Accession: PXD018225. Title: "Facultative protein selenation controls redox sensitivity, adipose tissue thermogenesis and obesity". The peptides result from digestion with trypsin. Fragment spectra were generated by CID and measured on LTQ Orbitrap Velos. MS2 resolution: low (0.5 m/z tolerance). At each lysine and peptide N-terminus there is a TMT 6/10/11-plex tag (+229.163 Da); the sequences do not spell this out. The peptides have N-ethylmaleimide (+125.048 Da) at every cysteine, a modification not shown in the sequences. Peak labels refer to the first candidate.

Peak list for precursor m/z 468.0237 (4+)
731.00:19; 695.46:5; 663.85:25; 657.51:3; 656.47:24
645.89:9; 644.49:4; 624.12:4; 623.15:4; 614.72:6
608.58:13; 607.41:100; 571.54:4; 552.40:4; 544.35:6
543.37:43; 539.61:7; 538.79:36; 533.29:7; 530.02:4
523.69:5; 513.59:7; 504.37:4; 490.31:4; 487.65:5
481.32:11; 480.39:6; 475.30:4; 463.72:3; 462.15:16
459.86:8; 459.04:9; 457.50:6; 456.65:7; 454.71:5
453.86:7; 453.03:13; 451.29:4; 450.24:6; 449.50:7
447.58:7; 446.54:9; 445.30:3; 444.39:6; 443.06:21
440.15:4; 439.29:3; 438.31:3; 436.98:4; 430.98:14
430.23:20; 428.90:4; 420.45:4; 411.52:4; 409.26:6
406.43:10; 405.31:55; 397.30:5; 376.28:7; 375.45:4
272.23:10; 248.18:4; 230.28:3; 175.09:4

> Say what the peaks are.
y1 = 175.09, y2 = 272.23, y10^3 = 405.31, y3 = 409.26, b2 = 430.23, y11^3 = 443.06, y4-H2O = 462.15, y4 = 480.39, y8^2 = 481.32, y9^2 = 538.79, b3 = 543.37, b3 M+1 = 544.35, y10^2 = 607.41, b9^2 = 645.89, b4 = 656.47, b4 M+1 = 657.51, y11^2 = 663.85, b11^2 = 731.00

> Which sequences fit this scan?
TVILHDRPEVAHPR
Certainty: 0.99
Alternatives: none

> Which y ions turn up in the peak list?
y1, y2, y3, y4, y8, y9, y10 and y11.

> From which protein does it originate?
SAFB-like transcription modulator (Sltm, Q8CH25), residues 852 to 865.

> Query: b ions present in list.
b2, b3, b4, b9 and b11.

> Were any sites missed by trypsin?
Count: 0.